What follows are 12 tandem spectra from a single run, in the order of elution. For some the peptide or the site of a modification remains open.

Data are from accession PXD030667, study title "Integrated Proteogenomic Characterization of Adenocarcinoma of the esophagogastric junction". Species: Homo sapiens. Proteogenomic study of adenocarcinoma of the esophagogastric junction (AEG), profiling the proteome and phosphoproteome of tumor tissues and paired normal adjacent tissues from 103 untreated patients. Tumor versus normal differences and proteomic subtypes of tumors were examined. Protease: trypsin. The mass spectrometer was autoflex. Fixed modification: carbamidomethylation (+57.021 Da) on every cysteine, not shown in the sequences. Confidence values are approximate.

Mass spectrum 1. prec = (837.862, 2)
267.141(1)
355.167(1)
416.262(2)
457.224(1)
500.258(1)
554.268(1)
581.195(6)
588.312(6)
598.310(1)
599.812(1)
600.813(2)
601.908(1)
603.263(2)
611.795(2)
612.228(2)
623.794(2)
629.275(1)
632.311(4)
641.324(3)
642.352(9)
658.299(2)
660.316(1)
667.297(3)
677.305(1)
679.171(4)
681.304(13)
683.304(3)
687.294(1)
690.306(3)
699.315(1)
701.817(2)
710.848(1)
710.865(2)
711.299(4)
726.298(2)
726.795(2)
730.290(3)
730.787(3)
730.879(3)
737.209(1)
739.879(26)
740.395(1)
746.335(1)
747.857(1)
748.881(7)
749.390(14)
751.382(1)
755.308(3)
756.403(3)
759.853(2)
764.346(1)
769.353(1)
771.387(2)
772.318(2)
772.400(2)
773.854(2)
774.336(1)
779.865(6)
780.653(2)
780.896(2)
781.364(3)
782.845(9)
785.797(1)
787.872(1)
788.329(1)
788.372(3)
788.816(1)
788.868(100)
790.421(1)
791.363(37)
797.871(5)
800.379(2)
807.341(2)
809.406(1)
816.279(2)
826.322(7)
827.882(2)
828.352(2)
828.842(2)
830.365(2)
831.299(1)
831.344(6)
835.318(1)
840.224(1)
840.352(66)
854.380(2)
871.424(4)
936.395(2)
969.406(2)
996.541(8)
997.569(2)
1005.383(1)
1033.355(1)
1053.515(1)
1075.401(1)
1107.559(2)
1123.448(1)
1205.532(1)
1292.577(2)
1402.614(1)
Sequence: SKS(ph)ES(ph)PKEPEQLR (favoured) or S(ph)KSES(ph)PKEPEQLR (outside chance)
Positional isomers that this scan does not fully resolve.
Fragment matches, taking the likeliest candidate:
| m/z | ion |
|---|---|
| 416.262 | y3 |
| 581.195 | b5-H3PO4 |
| 642.352 | y5 |
| 679.171 | b5 |
| 681.304 | y11-H3PO4²⁺ |
| 701.817 | b12-H3PO4²⁺ |
| 730.290 | y11²⁺ |
| 730.787 | y11²⁺+i |
| 771.387 | y6 |
| 788.868 | precursor-H3PO4²⁺ |
| 828.842 | precursor-H2O²⁺ |
| 996.541 | y8 |
| 1033.355 | b8 |
| 1292.577 | y10 |
| 1402.614 | b12-H3PO4 |

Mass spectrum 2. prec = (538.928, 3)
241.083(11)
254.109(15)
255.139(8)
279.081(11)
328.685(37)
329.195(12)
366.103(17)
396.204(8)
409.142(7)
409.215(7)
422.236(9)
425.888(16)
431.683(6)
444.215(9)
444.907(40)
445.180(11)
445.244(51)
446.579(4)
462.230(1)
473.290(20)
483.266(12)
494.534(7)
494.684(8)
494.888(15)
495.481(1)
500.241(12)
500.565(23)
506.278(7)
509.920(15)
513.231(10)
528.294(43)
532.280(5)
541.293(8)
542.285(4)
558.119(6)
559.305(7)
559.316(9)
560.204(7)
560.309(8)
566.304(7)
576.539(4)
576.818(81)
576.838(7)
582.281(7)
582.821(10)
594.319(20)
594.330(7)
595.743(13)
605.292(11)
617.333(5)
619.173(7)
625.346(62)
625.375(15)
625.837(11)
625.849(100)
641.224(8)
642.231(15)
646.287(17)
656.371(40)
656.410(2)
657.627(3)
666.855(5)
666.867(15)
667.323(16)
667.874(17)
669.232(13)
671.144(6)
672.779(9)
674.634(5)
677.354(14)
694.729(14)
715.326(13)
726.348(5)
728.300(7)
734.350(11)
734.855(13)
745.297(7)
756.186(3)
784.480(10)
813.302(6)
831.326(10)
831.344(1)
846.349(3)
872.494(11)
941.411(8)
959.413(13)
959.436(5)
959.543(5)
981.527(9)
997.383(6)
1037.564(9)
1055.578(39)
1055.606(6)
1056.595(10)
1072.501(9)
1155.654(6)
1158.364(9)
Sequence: SPT(ph)PPPSSKPSSIPR (uncertain) or S(ph)PTPPPSSKPSSIPR (uncertain)
Positional isomers that this scan does not fully resolve.
Fragment matches, taking the likeliest candidate:
| m/z | ion |
|---|---|
| 255.139 | y2-NH3 |
| 328.685 | y6²⁺ |
| 366.103 | b3 |
| 462.230 | b5-H3PO4 |
| 506.278 | precursor-H3PO4³⁺ |
| 509.920 | y14³⁺ |
| 528.294 | y10²⁺ |
| 542.285 | y5-NH3 |
| 559.316 | y5 |
| 560.204 | b5 |
| 576.818 | y11²⁺ |
| 594.319 | int. PPPSSK |
| 625.346 | y12²⁺ |
| 656.371 | y6 |
| 666.867 | y13-H3PO4²⁺ |
| 784.480 | y7 |
| 813.302 | b8-H2O |
| 831.326 | b8 |
| 941.411 | b9-H2O |
| 959.413 | b9 |
| 1037.564 | y10-H2O |
| 1055.578 | y10 |

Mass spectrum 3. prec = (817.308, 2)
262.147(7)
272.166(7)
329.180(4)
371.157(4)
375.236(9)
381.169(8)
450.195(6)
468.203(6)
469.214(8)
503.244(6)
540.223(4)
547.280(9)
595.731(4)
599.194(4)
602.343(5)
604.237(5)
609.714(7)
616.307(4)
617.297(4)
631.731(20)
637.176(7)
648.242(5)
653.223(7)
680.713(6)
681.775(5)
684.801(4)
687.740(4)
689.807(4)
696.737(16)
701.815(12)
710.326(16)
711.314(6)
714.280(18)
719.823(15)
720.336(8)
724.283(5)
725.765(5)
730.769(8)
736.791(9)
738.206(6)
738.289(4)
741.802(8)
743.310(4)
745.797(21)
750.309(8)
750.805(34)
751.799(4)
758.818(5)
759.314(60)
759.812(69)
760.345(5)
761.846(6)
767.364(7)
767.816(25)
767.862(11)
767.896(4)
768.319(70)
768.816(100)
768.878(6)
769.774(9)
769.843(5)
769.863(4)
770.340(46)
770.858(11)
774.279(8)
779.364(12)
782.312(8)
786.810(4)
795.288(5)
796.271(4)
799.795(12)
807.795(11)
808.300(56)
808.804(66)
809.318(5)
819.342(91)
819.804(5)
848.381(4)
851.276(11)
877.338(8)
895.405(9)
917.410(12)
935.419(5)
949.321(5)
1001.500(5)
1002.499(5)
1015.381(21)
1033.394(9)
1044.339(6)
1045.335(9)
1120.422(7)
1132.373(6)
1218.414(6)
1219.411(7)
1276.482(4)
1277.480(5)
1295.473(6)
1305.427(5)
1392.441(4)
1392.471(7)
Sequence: QLSSSSS(ph)YS(ph)GDISR (probable) or QLSSSS(ph)SYS(ph)GDISR (outside chance)
Positional isomers that this scan does not fully resolve.
Fragment matches, taking the likeliest candidate:
| m/z | ion |
|---|---|
| 262.147 | y2 |
| 329.180 | b3 |
| 375.236 | y3 |
| 503.244 | b5 |
| 547.280 | y5 |
| 604.237 | y11-H3PO4²⁺ |
| 609.714 | y10²⁺ |
| 616.307 | y6-H3PO4 |
| 653.223 | y11²⁺ |
| 687.740 | y12-H2O²⁺ |
| 696.737 | y12²⁺ |
| 714.280 | y6 |
| 768.319 | precursor-H3PO4²⁺ |
| 768.816 | precursor-H3PO4²⁺+i |
| 779.364 | y7-H3PO4 |
| 808.300 | precursor-H2O²⁺ |
| 808.804 | precursor-NH3²⁺ |
| 877.338 | y7 |
| 1033.394 | y9-H3PO4 |
| 1044.339 | y8 |
| 1120.422 | y10-H3PO4 |
| 1218.414 | y10 |
| 1219.411 | y10+i |
| 1305.427 | y11 |
| 1392.471 | y12 |

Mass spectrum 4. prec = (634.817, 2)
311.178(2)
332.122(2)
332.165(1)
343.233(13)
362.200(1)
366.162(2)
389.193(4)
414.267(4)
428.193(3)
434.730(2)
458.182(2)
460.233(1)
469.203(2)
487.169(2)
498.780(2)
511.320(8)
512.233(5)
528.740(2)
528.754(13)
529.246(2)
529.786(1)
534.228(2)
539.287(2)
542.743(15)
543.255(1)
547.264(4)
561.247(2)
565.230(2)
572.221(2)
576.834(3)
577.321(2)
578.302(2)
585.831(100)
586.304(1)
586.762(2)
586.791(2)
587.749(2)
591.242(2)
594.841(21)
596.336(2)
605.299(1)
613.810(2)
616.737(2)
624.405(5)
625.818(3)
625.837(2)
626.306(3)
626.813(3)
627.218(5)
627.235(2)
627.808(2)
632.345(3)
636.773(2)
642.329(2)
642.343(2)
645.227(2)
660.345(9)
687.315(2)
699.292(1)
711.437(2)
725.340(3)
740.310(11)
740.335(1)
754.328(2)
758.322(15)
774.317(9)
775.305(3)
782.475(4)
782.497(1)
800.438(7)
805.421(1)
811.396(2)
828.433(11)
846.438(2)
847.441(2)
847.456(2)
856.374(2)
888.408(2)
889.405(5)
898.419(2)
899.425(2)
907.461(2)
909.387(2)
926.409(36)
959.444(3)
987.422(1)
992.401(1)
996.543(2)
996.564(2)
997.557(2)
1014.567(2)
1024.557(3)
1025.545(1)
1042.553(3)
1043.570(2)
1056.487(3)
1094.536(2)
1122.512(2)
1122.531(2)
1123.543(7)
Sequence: RYS(ph)ASLPAPVK (secure)
Fragment matches:
| m/z | ion |
|---|---|
| 343.233 | y3 |
| 389.193 | b3-H3PO4 |
| 414.267 | y4 |
| 428.193 | b7²⁺ |
| 460.233 | b4-H3PO4 |
| 487.169 | b3 |
| 511.320 | y5 |
| 512.233 | b9²⁺ |
| 547.264 | b5-H3PO4 |
| 585.831 | precursor-H3PO4²⁺ |
| 624.405 | y6 |
| 625.818 | precursor-H2O²⁺ |
| 626.306 | precursor-NH3²⁺ |
| 626.813 | precursor-NH3²⁺+i |
| 627.235 | b5-H2O |
| 645.227 | b5 |
| 660.345 | b6-H3PO4 |
| 711.437 | y7 |
| 740.310 | b6-H2O |
| 758.322 | b6 |
| 782.475 | y8 |
| 828.433 | b8-H3PO4 |
| 898.419 | a8 |
| 909.387 | b8-NH3 |
| 926.409 | b8 |
| 1014.567 | y10-H3PO4 |
| 1024.557 | b10-H3PO4 |
| 1094.536 | y10-H2O |
| 1122.531 | b10 |

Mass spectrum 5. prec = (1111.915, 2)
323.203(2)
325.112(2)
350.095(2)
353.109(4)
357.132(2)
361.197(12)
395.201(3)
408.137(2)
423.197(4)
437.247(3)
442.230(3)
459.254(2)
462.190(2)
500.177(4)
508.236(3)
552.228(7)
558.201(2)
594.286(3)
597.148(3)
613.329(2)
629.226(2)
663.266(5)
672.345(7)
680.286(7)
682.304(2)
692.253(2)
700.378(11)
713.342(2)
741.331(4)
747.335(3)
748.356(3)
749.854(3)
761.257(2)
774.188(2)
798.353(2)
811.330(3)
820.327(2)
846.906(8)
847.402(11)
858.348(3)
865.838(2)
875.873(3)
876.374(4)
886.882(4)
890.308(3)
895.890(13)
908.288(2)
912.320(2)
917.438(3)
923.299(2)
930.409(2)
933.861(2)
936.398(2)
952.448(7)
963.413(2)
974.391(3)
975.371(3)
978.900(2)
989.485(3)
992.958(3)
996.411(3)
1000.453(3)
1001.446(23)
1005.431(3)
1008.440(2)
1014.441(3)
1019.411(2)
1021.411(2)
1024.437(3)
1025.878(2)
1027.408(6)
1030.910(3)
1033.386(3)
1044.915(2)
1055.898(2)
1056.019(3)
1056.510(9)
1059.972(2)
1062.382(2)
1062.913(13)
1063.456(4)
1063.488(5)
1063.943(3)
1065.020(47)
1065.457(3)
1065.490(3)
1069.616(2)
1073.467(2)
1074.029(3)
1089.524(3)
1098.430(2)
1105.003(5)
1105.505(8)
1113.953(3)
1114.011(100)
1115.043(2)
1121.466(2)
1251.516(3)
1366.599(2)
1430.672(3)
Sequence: S(ph)ATLSSTES(ph)TASEMQEEM(ox)K (outside chance) or SATLS(ph)STES(ph)TASEMQEEM(ox)K (outside chance) or S(ph)ATLSSTEST(ph)ASEMQEEM(ox)K (outside chance) or SAT(ph)LSSTES(ph)TASEMQEEM(ox)K (outside chance)
Positional isomers that this scan does not fully resolve.
Fragment matches, taking the likeliest candidate:
| m/z | ion |
|---|---|
| 423.197 | y3 |
| 442.230 | b5-H3PO4 |
| 552.228 | y4 |
| 663.266 | y5-NH3 |
| 680.286 | y5 |
| 747.335 | y6-CH4SO |
| 811.330 | y6 |
| 876.374 | y7-CH4SO |
| 933.861 | y16-NH3²⁺ |
| 1019.411 | y18-H2O²⁺ |
| 1027.408 | y8 |
| 1062.913 | precursor-H3PO4²⁺ |
| 1098.430 | y9 |

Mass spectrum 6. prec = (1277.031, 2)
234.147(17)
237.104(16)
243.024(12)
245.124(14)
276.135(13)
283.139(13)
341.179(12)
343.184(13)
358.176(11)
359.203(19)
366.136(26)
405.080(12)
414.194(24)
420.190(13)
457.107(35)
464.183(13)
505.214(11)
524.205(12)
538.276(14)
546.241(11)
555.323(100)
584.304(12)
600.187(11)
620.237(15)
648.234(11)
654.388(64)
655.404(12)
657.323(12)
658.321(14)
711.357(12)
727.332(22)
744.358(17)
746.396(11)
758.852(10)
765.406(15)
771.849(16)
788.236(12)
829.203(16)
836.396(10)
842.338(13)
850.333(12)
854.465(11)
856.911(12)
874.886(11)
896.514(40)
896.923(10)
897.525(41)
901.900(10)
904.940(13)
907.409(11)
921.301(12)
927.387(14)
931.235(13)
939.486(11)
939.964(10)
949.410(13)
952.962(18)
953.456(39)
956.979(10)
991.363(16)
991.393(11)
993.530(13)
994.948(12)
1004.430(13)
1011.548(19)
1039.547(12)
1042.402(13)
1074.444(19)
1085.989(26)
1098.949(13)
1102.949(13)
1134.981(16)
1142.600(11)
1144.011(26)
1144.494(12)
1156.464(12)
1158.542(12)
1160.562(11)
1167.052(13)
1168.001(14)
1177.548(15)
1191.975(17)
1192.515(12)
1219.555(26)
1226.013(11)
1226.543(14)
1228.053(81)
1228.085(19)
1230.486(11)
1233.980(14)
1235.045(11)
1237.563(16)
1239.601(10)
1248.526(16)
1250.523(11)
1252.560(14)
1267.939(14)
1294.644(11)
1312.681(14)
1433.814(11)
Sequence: VADAKGDSES(ph)EEDEDLEVPVPSR (uncertain) or VADAKGDS(ph)ESEEDEDLEVPVPSR (outside chance)
Positional isomers that this scan does not fully resolve.
Fragment matches, taking the likeliest candidate:
| m/z | ion |
|---|---|
| 245.124 | y2-NH3 |
| 359.203 | y3 |
| 555.323 | y5 |
| 654.388 | y6 |
| 657.323 | b7 |
| 727.332 | b8-NH3 |
| 744.358 | b8 |
| 896.514 | y8 |
| 897.525 | y8+i |
| 991.363 | b18-NH3²⁺ |
| 993.530 | y9-H2O |
| 1011.548 | y9 |
| 1098.949 | y19²⁺ |
| 1191.975 | y21²⁺ |
| 1228.053 | precursor-H3PO4²⁺ |

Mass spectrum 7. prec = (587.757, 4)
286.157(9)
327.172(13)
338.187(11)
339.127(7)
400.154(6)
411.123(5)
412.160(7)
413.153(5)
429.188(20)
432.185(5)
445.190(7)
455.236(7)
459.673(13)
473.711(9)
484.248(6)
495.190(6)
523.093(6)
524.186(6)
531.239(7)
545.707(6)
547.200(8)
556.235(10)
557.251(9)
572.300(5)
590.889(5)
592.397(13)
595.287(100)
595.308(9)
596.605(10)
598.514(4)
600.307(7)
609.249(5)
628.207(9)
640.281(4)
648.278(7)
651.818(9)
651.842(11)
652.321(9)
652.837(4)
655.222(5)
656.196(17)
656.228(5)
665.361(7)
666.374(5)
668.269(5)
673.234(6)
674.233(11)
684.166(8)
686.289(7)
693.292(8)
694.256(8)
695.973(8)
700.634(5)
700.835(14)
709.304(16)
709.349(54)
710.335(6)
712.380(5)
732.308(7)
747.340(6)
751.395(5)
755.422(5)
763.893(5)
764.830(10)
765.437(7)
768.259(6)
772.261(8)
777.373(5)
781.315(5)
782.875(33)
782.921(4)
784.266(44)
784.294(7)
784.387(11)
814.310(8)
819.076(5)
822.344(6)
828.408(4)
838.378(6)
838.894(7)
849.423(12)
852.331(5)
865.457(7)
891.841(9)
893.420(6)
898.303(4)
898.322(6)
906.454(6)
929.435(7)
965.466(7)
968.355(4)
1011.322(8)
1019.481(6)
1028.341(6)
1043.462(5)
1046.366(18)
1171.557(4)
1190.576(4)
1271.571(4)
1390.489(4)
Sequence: KCS(ph)AEQFDLPQDHLWEHK (probable)
Fragment matches:
| m/z | ion |
|---|---|
| 429.188 | b4-H3PO4 |
| 531.239 | b9-H3PO4²⁺ |
| 595.287 | y9²⁺ |
| 651.842 | y10²⁺ |
| 686.289 | b6-H3PO4 |
| 700.835 | y11-NH3²⁺ |
| 709.349 | y11²⁺ |
| 712.380 | y5 |
| 782.875 | y12²⁺ |
| 784.266 | b6 |
| 849.423 | y6 |
| 1028.341 | b8-H2O |
| 1046.366 | b8 |
| 1171.557 | y9-H2O |

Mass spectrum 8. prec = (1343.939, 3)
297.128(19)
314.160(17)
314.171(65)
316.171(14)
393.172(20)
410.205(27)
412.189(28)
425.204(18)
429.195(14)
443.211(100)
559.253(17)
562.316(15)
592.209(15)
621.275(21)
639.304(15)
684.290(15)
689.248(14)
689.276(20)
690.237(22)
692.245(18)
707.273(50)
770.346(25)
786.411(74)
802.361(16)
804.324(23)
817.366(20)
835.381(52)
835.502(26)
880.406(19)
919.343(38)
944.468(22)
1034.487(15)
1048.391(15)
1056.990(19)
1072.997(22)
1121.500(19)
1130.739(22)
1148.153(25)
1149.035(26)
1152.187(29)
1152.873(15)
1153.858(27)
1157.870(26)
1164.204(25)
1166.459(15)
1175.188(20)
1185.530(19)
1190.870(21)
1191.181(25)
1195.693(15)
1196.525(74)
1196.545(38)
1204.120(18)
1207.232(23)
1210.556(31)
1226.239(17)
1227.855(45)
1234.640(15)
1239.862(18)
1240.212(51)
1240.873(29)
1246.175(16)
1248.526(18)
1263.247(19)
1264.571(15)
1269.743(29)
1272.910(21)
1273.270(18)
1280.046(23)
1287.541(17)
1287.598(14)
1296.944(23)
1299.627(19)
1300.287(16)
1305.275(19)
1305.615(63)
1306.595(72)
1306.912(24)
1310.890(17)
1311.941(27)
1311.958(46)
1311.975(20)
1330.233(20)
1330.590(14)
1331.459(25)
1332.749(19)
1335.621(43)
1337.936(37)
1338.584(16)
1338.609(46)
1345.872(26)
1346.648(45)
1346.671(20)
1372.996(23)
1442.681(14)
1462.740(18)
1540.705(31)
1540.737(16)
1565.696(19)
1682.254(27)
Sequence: (ac)-ATVEPETTPT(ph)PNPPTTEEEKTESNQEVANPEHYIK (outside chance) or (ac)-ATVEPETT(ph)PTPNPPTTEEEKTESNQEVANPEHYIK (outside chance)
Positional isomers that this scan does not fully resolve.
Fragment matches, taking the likeliest candidate:
| m/z | ion |
|---|---|
| 314.171 | b3 |
| 425.204 | b4-H2O |
| 443.211 | b4 |
| 770.346 | b7 |
| 786.411 | y6 |
| 1072.997 | y18²⁺ |
| 1335.621 | y23²⁺ |
| 1337.936 | precursor-H2O³⁺ |
| 1565.696 | b28²⁺ |

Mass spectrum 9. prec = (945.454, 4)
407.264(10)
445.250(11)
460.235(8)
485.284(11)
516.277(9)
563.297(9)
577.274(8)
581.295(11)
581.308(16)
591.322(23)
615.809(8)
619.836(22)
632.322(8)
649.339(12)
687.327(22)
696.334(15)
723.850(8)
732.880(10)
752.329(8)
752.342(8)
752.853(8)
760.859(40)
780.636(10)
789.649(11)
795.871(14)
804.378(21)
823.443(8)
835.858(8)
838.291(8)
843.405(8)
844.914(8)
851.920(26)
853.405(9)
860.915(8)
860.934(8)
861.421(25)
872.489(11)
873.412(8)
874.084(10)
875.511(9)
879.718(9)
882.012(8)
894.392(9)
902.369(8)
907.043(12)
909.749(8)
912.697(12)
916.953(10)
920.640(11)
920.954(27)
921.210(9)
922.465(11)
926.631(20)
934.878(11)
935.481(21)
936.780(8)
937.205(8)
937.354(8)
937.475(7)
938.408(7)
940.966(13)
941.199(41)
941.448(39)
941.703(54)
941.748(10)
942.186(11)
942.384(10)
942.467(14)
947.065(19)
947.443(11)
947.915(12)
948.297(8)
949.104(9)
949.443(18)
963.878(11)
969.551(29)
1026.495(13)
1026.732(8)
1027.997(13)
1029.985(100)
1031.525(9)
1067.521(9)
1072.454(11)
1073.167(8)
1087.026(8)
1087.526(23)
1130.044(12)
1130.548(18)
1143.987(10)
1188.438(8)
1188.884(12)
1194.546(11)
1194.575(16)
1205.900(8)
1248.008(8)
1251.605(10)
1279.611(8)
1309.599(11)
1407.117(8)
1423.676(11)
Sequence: QAAKPPDLNPETEESIPSRSS(ph)PEGPDPPVLTEVSK (favoured) or QAAKPPDLNPETEESIPSRS(ph)SPEGPDPPVLTEVSK (outside chance) or QAAKPPDLNPETEESIPS(ph)RSSPEGPDPPVLTEVSK (outside chance)
Positional isomers that this scan does not fully resolve.
Fragment matches, taking the likeliest candidate:
| m/z | ion |
|---|---|
| 407.264 | int. PPVL |
| 485.284 | y9²⁺ |
| 563.297 | y5 |
| 581.295 | b11²⁺ |
| 591.322 | y11²⁺ |
| 619.836 | y12²⁺ |
| 687.327 | b13-H2O²⁺ |
| 696.334 | b13²⁺ |
| 732.880 | y14²⁺ |
| 752.342 | b14-NH3²⁺ |
| 760.859 | b14²⁺ |
| 795.871 | b15-NH3²⁺ |
| 804.378 | b15²⁺ |
| 851.920 | b16-H2O²⁺ |
| 860.915 | b16²⁺ |
| 872.489 | y8 |
| 873.412 | y24³⁺ |
| 920.954 | precursor-H3PO4⁴⁺ |
| 921.210 | precursor-H3PO4⁴⁺+i |
| 935.481 | b9 |
| 940.966 | precursor-H2O⁴⁺ |
| 941.199 | precursor-NH3⁴⁺ |
| 941.448 | precursor-NH3⁴⁺+i |
| 941.703 | precursor-NH3⁴⁺+2i |
| 969.551 | y9 |
| 1029.985 | y19²⁺ |
| 1130.044 | y21²⁺ |
| 1130.548 | y21²⁺+i |
| 1194.575 | y22²⁺ |
| 1309.599 | y24²⁺ |

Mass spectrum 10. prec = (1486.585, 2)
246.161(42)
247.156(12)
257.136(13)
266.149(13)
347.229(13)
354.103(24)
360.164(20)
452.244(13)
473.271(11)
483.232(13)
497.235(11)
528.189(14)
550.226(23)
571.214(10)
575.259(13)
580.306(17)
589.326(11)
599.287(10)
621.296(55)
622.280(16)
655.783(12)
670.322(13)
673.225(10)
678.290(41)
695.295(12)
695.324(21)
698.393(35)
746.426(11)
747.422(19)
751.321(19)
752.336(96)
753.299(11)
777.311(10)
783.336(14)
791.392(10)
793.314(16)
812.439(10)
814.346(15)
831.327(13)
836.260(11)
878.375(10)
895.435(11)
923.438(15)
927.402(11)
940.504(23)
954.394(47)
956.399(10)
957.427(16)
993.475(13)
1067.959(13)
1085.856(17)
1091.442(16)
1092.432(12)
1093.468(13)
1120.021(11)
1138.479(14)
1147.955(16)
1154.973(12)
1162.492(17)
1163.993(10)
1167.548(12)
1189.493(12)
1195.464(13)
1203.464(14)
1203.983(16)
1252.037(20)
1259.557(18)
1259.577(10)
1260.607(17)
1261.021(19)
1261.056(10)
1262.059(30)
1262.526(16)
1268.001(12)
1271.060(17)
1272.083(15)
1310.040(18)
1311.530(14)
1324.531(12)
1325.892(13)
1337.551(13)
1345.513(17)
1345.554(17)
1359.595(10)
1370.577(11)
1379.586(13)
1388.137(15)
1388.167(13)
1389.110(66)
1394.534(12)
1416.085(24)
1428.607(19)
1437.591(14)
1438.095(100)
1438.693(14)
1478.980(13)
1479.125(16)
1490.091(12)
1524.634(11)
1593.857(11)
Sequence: S(ph)VSPVQDLDDDTPPS(ph)PAHSDMPYDAR (uncertain) or SVS(ph)PVQDLDDDTPPS(ph)PAHSDMPYDAR (outside chance) or S(ph)VSPVQDLDDDT(ph)PPSPAHSDMPYDAR (outside chance) or SVS(ph)PVQDLDDDT(ph)PPSPAHSDMPYDAR (outside chance)
Positional isomers that this scan does not fully resolve.
Fragment matches, taking the likeliest candidate:
| m/z | ion |
|---|---|
| 354.103 | b3 |
| 452.244 | b5-H3PO4 |
| 550.226 | b5 |
| 580.306 | b6-H3PO4 |
| 621.296 | y5 |
| 678.290 | b6 |
| 695.324 | b7-H3PO4 |
| 752.336 | y6 |
| 753.299 | y13-H2O²⁺ |
| 793.314 | b7 |
| 923.438 | b9-H3PO4 |
| 927.402 | y17-H3PO4²⁺ |
| 954.394 | y8 |
| 1091.442 | y9 |
| 1147.955 | y20²⁺ |
| 1162.492 | y10 |
| 1203.464 | y21-NH3²⁺ |
| 1259.557 | y11 |
| 1261.056 | y23-H3PO4²⁺ |
| 1310.040 | y23²⁺ |
| 1437.591 | precursor-H3PO4²⁺ |

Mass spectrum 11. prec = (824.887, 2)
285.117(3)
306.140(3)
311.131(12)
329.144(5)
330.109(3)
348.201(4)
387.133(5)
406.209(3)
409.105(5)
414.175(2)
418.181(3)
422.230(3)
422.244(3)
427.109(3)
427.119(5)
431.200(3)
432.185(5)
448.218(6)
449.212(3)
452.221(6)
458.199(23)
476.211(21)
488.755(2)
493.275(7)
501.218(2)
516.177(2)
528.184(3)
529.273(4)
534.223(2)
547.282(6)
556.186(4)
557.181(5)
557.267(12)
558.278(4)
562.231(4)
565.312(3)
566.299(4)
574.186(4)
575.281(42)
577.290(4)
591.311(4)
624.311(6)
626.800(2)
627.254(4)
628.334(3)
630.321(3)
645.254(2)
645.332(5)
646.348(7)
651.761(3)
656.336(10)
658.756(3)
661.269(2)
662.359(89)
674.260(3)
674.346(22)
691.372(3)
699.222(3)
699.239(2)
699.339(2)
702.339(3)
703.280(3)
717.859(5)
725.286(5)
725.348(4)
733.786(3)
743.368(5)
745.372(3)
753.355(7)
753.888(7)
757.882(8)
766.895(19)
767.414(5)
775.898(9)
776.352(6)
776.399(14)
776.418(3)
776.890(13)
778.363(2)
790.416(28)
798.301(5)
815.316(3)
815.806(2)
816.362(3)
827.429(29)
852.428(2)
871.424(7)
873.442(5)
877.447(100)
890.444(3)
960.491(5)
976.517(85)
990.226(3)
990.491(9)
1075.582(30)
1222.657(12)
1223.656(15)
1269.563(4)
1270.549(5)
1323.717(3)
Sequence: S(ph)TGTFVVSQPLNYR (favoured) or ST(ph)GTFVVSQPLNYR (outside chance)
Positional isomers that this scan does not fully resolve.
Fragment matches, taking the likeliest candidate:
| m/z | ion |
|---|---|
| 306.140 | int. GTF |
| 329.144 | b4-H3PO4 |
| 409.105 | b4-H2O |
| 427.119 | b4 |
| 452.221 | y3 |
| 476.211 | b5-H3PO4 |
| 488.755 | y8²⁺ |
| 565.312 | y4 |
| 574.186 | b5 |
| 575.281 | b6-H3PO4 |
| 645.332 | y5-NH3 |
| 662.359 | y5 |
| 674.346 | b7-H3PO4 |
| 775.898 | precursor-H3PO4²⁺ |
| 776.399 | precursor-H3PO4²⁺+i |
| 790.416 | y6 |
| 816.362 | precursor-NH3²⁺ |
| 877.447 | y7 |
| 976.517 | y8 |
| 1075.582 | y9 |
| 1222.657 | y10 |
| 1223.656 | y10+i |

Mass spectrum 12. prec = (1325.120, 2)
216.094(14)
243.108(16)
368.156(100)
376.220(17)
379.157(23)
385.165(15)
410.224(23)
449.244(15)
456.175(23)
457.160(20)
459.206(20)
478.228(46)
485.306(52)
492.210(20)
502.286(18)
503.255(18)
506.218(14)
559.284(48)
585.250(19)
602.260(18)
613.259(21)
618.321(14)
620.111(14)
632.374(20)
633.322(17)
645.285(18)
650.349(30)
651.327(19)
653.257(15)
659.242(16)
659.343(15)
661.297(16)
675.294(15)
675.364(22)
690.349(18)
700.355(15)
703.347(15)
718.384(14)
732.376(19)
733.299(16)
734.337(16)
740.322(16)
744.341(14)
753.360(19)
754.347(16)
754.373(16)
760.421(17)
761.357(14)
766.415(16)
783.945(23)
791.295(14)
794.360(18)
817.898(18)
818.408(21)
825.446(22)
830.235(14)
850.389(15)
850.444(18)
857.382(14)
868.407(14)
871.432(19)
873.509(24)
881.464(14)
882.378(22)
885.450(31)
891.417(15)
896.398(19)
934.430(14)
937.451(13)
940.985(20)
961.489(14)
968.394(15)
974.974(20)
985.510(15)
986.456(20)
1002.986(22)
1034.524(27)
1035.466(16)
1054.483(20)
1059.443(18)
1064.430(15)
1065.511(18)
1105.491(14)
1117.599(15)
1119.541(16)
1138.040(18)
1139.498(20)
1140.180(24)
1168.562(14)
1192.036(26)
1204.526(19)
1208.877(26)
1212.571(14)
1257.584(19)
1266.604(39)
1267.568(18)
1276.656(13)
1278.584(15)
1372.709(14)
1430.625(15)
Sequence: NTPS(ph)PDVTLGTNPGTEDIQFPIQK (favoured) or NT(ph)PSPDVTLGTNPGTEDIQFPIQK (outside chance) or NTPSPDVTLGT(ph)NPGTEDIQFPIQK (outside chance)
Positional isomers that this scan does not fully resolve.
Fragment matches, taking the likeliest candidate:
| m/z | ion |
|---|---|
| 216.094 | b2 |
| 485.306 | y4 |
| 632.374 | y5 |
| 760.421 | y6 |
| 791.295 | b7 |
| 794.360 | b8-H3PO4 |
| 873.509 | y7 |
| 1065.511 | b11-H3PO4 |
| 1117.599 | y9 |
| 1372.709 | y12 |